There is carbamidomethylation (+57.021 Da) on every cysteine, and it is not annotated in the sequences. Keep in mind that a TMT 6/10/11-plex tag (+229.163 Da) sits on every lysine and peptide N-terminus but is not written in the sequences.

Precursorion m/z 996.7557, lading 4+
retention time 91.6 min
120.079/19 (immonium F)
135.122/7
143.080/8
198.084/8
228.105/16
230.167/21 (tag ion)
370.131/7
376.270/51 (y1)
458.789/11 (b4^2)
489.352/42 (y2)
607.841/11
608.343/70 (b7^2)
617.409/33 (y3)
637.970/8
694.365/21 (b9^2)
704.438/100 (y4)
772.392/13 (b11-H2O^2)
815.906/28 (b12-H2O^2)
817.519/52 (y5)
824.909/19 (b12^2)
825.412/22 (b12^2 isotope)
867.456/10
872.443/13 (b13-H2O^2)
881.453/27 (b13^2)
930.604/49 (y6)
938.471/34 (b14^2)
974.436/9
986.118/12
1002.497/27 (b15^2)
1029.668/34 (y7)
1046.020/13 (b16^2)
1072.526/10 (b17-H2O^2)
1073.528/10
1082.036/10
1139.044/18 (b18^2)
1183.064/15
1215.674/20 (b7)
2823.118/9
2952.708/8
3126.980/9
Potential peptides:
1. LESKPSN(deam)GDSSSINQSADSGGTDNFVLISQLK, high
Mods: deamidation on N7; Share of listed intensity explained: 83%; Cleavages seen: 16 of 31; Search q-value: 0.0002; Taxon: Mus musculus; Order not fixed by the main ion series: L1-K4, P5-N7, G8-D9, A17-D18, S19-F25

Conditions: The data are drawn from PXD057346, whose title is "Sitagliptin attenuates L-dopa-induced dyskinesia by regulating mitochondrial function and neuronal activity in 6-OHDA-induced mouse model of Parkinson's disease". This sample is of Mus musculus origin. Striatal proteins digested on S-Trap with trypsin/LysC, TMT 11-plex labelled, pooled, high-pH reversed-phase fractionated into 24 fractions; nanoLC on C18 with Orbitrap Exploris 240 plus FAIMS Pro (CV -45/-60), HCD MS/MS. Recorded for this sample: run type: fraction series; material: striatum; mixed conditions: vehicle + L-dopa and sitagliptin + L-dopa; fraction: fraction 01. Protein cleavage by trypsin. Acquisition: HCD on Orbitrap Exploris 240.